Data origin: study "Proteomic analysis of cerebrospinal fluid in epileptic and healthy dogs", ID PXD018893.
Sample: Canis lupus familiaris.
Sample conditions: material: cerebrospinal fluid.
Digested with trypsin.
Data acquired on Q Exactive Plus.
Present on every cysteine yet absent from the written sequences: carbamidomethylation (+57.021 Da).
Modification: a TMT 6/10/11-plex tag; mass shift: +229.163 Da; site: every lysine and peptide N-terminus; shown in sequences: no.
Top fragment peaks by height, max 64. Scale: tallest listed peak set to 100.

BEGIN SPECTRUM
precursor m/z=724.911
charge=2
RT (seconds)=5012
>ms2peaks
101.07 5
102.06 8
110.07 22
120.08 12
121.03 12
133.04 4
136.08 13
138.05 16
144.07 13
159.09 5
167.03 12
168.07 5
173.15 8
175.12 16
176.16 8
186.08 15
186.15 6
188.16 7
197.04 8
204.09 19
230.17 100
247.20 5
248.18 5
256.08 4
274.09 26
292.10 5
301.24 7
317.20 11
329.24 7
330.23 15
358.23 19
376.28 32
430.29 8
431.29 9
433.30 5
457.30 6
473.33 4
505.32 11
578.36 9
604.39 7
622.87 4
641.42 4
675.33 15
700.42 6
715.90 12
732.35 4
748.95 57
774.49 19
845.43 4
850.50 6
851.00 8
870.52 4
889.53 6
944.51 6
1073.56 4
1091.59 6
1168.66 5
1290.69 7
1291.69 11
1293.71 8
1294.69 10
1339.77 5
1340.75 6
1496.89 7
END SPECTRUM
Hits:
1) QW[Oxidation]DGLVEK (90%)
Mods: oxidation on W2
Formula: C60[13C]8H107N13[15N]2O19
Calculated monoisotopic mass: 1447.8077 Da
Matched intensity: 38%
Bonds covered: 7 of 7
Peak annotations:
ion	m/z
imm Q	101.07
imm E	102.06
imm W	159.09
cleaved tag	230.17
a1	330.23
b1	358.23
y1	376.28
y2	505.32
y3	604.39
b3	675.33
prec-H2O++	715.90
b4	732.35
y5	774.49
b5	845.43
y6	889.53
b6	944.51
b7	1073.56
y7	1091.59